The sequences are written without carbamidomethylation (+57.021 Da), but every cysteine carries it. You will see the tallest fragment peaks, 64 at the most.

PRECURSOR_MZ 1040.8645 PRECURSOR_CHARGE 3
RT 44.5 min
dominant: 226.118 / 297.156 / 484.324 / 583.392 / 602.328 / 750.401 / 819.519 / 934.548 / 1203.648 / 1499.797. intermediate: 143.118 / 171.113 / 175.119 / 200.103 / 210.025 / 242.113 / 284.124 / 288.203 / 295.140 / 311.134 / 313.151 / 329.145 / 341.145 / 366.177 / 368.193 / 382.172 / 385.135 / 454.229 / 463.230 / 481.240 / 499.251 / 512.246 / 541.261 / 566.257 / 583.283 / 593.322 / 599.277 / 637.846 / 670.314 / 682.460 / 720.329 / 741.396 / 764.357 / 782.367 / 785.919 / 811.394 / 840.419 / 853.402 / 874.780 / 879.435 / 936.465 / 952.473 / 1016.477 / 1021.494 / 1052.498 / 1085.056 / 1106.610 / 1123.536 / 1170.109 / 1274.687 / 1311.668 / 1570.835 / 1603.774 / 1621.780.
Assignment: VASGPSPGEGISPQSAQAPQAPGDN[+0.9840]HVVPVLR (99%)
Chemical formula: C134H214N40O46 | Calculated mass: 3119.5636 Da | Precursor error: +2.6 ppm | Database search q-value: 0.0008 | Protein: Major vault protein (MVP, Q14764) | Measured neutral mass: 3119.572 Da | Residues whose order the peaks leave open: V1-A2, S3-S6, P7-E9, G10-I11, S12-Q17, P19-Q20, P22-D24, P29-V30
Identified fragments:
a2	143.12
b2	171.11
y1	175.12
internal AQ	200.10
internal PQ	226.12
internal SGP	242.11
internal PGE	284.12
y2	288.20
internal SPQ-H2O	295.14
b4-H2O	297.16
internal SPQ	313.15
internal SGPS	329.15
internal PGEG	341.15
internal AQAP	368.19
internal PGDN[+0.9840]	385.14
internal PGEGI	454.23
b6-H2O	481.24
y4	484.32
b6	499.25
internal PQSAQ	512.25
internal PGEGIS	541.26
internal PQAPGD	566.26
internal PQSAQA	583.28
y5	583.39
y11-H2O++	593.32
y11++	602.33
y12++	637.85
y6	682.46
y14-H2O++	741.40
y14++	750.40
b9-H2O	764.36
b9	782.37
y15++	785.92
y7	819.52
y8	934.55
b11	952.47
b12-H2O	1021.49
y21++	1085.06
y23++	1170.11
y11	1203.65
y12	1274.69
y26++	1311.67
y14	1499.80
y15	1570.84
b18-H2O	1603.77
b18	1621.78

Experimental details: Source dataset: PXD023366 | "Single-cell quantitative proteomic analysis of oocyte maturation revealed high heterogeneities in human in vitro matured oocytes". The sample was sourced from Homo sapiens. Sample conditions: material: oocyte (single cell); time: metaphase II; treatment: in vitro maturation. The digestion used trypsin. Peptides were fragmented with HCD and the spectra were recorded on Q Exactive HF.